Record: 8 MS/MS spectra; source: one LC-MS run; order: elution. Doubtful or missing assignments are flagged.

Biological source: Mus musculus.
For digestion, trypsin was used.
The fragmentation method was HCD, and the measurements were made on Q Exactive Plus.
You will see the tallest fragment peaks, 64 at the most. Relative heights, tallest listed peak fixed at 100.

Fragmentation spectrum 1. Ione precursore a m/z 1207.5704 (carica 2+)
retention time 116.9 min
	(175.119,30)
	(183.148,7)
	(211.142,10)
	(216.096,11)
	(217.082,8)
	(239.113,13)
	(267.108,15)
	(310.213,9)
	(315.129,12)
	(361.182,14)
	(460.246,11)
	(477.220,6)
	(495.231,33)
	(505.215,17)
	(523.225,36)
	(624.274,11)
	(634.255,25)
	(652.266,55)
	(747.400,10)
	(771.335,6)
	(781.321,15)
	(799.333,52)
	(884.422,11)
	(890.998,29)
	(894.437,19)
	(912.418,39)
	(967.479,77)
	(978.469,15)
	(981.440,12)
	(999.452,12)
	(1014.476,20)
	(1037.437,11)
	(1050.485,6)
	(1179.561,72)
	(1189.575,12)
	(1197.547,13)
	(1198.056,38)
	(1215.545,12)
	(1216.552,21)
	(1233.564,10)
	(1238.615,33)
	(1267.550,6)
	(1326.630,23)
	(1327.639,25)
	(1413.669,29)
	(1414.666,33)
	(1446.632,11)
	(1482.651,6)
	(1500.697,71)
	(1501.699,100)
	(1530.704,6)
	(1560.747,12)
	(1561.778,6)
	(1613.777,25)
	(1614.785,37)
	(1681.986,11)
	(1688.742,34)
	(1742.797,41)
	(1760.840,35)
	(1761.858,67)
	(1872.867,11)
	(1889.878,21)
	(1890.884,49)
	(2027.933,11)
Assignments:
* 175.119 = y1
* 361.182 = y3
* 460.246 = y4
* 747.400 = y7
* 967.479 = y9
* 1179.561 = y11
* 1326.630 = y12
* 1413.669 = y13
* 1500.697 = y14
* 1613.777 = y15
* 1760.840 = y16
* 1889.878 = y17
* 315.129 = b3
* 523.225 = b5
* 652.266 = b6
* 799.333 = b7
* 912.418 = b8
* 999.452 = b9
* 1233.564 = b11
* 1872.867 = y17-NH3
* 505.215 = b5-H2O
* 634.255 = b6-H2O
* 781.321 = b7-H2O
* 981.440 = b9-H2O
* 1215.545 = b11-H2O
* 495.231 = a5
* 624.274 = a6
* 771.335 = a7
* 884.422 = a8
* 1197.547 = parent-H2O++
* 1198.056 = parent-NH3++
* 239.113 = HE-CO internal
* 267.108 = HE internal
* 1216.552 = b11-H2O isotope
* 1327.639 = y12 isotope
* 1414.666 = y13 isotope
* 1501.699 = y14 isotope
* 1614.785 = y15 isotope
* 1761.858 = y16 isotope
* 1890.884 = y17 isotope
Peptide candidates:
* EANAHEFISSFPDGYSTVVGER with an M+2 precursor - confident, 99%
Protein: Mitochondrial potassium channel ATP-binding subunit (Abcb8, Q9CXJ4)

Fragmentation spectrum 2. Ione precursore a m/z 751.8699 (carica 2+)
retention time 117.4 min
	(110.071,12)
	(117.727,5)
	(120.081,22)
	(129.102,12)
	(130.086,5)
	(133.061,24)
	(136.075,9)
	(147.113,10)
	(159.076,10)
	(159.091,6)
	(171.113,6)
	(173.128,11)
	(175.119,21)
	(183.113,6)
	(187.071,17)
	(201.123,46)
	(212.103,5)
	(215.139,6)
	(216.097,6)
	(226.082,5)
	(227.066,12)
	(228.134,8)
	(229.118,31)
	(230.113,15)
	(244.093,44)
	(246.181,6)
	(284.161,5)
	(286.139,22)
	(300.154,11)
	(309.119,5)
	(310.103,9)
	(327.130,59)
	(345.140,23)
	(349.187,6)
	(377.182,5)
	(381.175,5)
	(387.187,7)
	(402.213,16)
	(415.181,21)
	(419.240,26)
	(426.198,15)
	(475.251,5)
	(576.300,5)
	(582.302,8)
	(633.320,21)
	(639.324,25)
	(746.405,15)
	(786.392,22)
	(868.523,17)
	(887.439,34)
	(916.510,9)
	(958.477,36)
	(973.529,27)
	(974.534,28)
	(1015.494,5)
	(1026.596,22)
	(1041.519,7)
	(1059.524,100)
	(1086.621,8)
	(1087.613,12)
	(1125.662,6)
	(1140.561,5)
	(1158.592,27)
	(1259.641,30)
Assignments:
* 175.119 = y1
* 419.240 = y3
* 582.302 = y4
* 639.324 = y5
* 786.392 = y6
* 887.439 = y7
* 958.477 = y8
* 1059.524 = y9
* 1158.592 = y10
* 1259.641 = y11
* 244.093 = b2
* 345.140 = b3
* 402.213 = y3-NH3
* 1041.519 = y9-H2O
* 226.082 = b2-H2O
* 227.066 = b2-NH3
* 327.130 = b3-H2O
* 426.198 = b4-H2O
* 216.097 = a2
* 173.128 = TV-CO internal
* 183.113 = TV-H2O internal
* 201.123 = TV internal
* 212.103 = QT-H2O internal
* 230.113 = QT internal
* 377.182 = ATFG internal
* 120.081 = Imm-F
* 136.075 = Imm-Y
Peptide candidates:
* N[Deamidated]QTVTATFGYPFR - probable, 85%
* NQ[Deamidated]TVTATFGYPFR - unlikely, 10%
These differ only in where the modification sits.
Protein: Synaptophysin-like protein 1 (Sypl1, O09117)

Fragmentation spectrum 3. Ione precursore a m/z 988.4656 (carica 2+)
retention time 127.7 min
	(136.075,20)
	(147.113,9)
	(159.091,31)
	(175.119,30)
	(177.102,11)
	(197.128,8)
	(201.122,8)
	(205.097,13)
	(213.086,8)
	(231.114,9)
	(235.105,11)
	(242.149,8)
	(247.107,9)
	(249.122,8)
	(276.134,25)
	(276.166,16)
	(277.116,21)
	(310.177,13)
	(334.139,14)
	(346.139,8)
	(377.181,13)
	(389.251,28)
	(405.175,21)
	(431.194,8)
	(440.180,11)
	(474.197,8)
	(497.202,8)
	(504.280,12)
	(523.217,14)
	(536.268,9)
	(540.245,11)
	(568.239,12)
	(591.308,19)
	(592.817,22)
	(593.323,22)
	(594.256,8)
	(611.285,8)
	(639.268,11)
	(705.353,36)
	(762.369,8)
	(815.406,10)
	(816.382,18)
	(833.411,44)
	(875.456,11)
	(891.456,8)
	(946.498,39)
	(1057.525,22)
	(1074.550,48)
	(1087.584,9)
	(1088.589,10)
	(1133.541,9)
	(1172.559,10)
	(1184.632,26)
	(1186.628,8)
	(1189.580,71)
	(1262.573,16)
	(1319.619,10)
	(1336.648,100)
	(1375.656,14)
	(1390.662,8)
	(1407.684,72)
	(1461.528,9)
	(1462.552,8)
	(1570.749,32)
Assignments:
* 175.119 = y1
* 276.166 = y2
* 389.251 = y3
* 504.280 = y4
* 591.308 = y5
* 705.353 = y6
* 833.411 = y7
* 946.498 = y8
* 1074.550 = y9
* 1189.580 = y10
* 1336.648 = y11
* 1407.684 = y12
* 1570.749 = y13
* 276.134 = b3
* 405.175 = b4
* 568.239 = b5
* 815.406 = y7-H2O
* 816.382 = y7-NH3
* 1057.525 = y9-NH3
* 1172.559 = y10-NH3
* 1319.619 = y11-NH3
* 1390.662 = y12-NH3
* 377.181 = a4
* 540.245 = a5
* 177.102 = GF-CO internal
* 205.097 = GF internal
* 235.105 = YA internal
* 242.149 = QL internal
* 249.122 = FE-CO internal
* 277.116 = FE internal
* 334.139 = GFE internal
* 440.180 = FEY internal
* 497.202 = GFEY internal
* 136.075 = Imm-Y
Peptide candidates:
* AGFEYAFDQLQNSN[Deamidated]ITR with an M+1 precursor - likely, 75%
* anything else - unlikely, 25%

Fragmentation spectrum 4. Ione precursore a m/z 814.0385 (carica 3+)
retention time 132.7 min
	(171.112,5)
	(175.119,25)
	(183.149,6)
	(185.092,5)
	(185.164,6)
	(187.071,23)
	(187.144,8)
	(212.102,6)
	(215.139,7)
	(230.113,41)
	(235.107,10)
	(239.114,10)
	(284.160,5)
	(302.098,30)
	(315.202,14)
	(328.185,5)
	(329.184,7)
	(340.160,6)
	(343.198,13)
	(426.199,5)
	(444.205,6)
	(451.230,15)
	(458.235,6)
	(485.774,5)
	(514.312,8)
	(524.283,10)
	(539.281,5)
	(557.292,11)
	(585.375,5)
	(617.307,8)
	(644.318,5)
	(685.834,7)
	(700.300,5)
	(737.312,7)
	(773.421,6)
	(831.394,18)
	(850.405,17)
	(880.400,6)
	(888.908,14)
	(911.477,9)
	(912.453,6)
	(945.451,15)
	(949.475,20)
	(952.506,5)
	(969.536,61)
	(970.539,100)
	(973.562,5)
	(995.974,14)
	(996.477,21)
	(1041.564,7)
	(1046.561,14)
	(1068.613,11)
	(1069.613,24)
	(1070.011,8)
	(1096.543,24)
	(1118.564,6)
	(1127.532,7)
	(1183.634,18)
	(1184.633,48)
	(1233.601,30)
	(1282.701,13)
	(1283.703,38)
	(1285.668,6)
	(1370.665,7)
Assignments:
* 175.119 = y1
* 451.230 = y3
* 850.405 = y7
* 949.475 = y8
* 1096.543 = y9
* 1233.601 = y10
* 617.307 = y10++
* 1370.665 = y11
* 685.834 = y11++
* 831.394 = y14++
* 888.908 = y15++
* 945.451 = y16++
* 995.974 = y17++
* 187.071 = b2
* 302.098 = b3
* 880.400 = y15-NH3++
* 996.477 = y17++ isotope
Peptide candidates:
* DAN[Deamidated]FTLDGYAHHFVLNGDFER with an M+1 precursor - probable, 90%
Protein: Contactin-associated protein 1 (Cntnap1, O54991)

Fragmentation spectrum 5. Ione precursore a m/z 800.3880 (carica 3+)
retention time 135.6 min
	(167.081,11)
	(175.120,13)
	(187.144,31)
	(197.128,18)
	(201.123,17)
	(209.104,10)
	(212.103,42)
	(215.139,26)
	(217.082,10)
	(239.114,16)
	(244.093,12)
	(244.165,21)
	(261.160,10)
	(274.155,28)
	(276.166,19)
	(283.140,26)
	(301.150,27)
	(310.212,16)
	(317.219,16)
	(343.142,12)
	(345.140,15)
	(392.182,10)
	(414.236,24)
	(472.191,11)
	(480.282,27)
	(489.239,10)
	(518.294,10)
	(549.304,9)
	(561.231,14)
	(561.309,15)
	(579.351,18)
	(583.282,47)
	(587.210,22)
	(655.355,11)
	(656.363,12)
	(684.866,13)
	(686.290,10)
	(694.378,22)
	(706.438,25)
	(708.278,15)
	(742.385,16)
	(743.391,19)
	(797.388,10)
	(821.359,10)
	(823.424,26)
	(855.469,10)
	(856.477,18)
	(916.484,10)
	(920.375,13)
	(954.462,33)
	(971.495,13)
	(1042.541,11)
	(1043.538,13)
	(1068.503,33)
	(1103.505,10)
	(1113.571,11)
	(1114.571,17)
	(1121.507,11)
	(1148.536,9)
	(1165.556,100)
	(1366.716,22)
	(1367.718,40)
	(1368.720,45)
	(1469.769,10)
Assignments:
* 317.219 = y3
* 480.282 = y4
* 579.351 = y5
* 694.378 = y6
* 823.424 = y7
* 954.462 = y8
* 1068.503 = y9
* 1165.556 = y10
* 583.282 = y10++
* 301.150 = b3
* 414.236 = b4
* 561.309 = b5
* 1121.507 = b10
* 1148.536 = y10-NH3
* 283.140 = b3-H2O
* 1103.505 = b10-H2O
* 343.142 = PNM internal
* 345.140 = TN[Deamidated]Q internal
* 587.210 = PNMED internal
Peptide candidates:
* ATQLFTN[Deamidated]QTDIPNMEDVYAVK - likely, 65%
* ATQLFTNQ[Deamidated]TDIPNMEDVYAVK - unlikely, 25%
These differ only in where the modification sits.
Protein: Leucine-rich glioma-inactivated protein 1 (Lgi1, Q9JIA1)

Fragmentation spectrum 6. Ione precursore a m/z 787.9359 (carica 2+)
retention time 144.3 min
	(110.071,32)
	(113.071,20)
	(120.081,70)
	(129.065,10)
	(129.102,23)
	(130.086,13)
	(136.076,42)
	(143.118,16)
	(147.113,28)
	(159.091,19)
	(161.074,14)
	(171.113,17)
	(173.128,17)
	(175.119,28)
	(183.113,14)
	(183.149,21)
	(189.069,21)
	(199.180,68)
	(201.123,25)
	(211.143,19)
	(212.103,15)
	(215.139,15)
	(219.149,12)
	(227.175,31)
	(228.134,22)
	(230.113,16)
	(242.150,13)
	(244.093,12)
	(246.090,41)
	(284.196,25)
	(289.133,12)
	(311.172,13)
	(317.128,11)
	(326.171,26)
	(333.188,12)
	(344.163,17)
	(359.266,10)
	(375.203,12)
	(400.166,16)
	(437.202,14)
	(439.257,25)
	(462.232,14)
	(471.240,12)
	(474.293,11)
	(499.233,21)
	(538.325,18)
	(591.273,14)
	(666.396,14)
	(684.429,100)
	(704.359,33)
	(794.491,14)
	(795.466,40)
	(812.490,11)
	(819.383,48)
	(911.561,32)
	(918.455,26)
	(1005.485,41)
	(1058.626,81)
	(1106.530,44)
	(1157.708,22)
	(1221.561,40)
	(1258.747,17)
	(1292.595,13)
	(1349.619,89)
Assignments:
* 147.113 = y1
* 359.266 = y3
* 474.293 = y4
* 684.429 = y6
* 812.490 = y7
* 911.561 = y8
* 1058.626 = y9
* 1258.747 = y11
* 189.069 = b2
* 246.090 = b3
* 317.128 = b4
* 129.102 = y1-H2O
* 130.086 = y1-NH3
* 795.466 = y7-NH3
* 400.166 = b5-H2O
* 499.233 = b6-H2O
* 161.074 = a2
* 289.133 = a4
* 212.103 = GAT-H2O internal
* 230.113 = GAT internal
* 326.171 = PLD internal
* 375.203 = FVQ internal
* 439.257 = PLDL internal
* 538.325 = PLDLV internal
* 120.081 = Imm-F
Peptide candidates:
* GMGATVFVQPLDLVK - confident, 99%
Protein: Mitochondrial 2-oxoglutarate/malate carrier protein (Slc25a11, Q9CR62)

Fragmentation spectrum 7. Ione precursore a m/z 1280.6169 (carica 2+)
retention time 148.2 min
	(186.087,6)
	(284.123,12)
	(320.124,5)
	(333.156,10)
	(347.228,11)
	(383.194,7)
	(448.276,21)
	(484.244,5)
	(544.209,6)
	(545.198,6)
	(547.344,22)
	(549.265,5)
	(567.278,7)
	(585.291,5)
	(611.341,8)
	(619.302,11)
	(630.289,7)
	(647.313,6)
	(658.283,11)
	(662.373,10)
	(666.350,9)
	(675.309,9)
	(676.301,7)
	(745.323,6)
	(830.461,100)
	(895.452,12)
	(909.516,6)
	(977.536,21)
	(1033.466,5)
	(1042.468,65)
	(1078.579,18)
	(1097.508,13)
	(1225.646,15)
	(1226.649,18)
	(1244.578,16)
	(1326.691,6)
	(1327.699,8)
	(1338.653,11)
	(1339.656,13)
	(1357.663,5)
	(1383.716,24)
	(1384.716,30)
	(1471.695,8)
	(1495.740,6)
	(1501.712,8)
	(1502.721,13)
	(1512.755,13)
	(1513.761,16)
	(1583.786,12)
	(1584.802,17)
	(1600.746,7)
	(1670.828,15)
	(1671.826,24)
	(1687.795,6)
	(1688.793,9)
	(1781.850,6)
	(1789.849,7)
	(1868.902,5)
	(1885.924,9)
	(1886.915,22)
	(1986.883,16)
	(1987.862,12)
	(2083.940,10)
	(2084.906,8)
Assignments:
* 611.341 = y4
* 1338.653 = y11
* 1501.712 = y12
* 1687.795 = y13
* 1339.656 = y11 isotope
* 1502.721 = y12 isotope
* 1688.793 = y13 isotope
Peptide candidates:
* TLVGTWNTWYGEQDQAVHLWR - probable, 85%
* anything else - unlikely, 15%
Protein: Protein NipSnap homolog 2 (Nipsnap2, O55126)

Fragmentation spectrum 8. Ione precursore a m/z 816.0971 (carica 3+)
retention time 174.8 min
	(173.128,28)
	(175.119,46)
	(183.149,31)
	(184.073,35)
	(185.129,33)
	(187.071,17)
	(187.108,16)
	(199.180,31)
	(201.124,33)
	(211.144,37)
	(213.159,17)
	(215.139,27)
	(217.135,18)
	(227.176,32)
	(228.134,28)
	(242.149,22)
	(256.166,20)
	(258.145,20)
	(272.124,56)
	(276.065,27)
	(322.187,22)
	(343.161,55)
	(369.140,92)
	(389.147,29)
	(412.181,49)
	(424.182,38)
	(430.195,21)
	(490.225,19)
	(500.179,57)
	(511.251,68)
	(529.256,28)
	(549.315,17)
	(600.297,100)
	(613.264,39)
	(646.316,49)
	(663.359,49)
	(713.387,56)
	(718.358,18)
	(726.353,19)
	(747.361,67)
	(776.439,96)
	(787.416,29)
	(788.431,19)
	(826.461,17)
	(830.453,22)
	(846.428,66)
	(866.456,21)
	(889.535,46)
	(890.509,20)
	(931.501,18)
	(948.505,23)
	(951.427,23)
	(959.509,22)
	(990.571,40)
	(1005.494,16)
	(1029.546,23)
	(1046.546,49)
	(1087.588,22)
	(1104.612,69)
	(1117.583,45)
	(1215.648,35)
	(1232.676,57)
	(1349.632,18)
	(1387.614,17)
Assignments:
* 175.119 = y1
* 322.187 = y2
* 549.315 = y4
* 663.359 = y5
* 776.439 = y6
* 889.535 = y7
* 990.571 = y8
* 1104.612 = y9
* 1232.676 = y10
* 959.509 = y16++
* 272.124 = b2
* 343.161 = b3
* 430.195 = b4
* 529.256 = b5
* 600.297 = b6
* 713.387 = b7
* 826.461 = b8
* 1087.588 = y9-NH3
* 1215.648 = y10-NH3
* 412.181 = b4-H2O
* 511.251 = b5-H2O
* 185.129 = AL internal
* 187.071 = DA internal
* 187.108 = SV internal
* 199.180 = LL-CO internal
* 215.139 = TI internal
* 227.176 = LL internal
* 228.134 = IN internal
* 242.149 = IQ internal
* 258.145 = ASV internal
* 276.065 = C[Carbamidomethyl]D internal
* 389.147 = LC[Carbamidomethyl]D internal
Peptide candidates:
* [Carbamidomethyl]-VDASVALLC[Carbamidomethyl]DIQNTIINNLFR - likely, 75%
* anything else - unlikely, 25%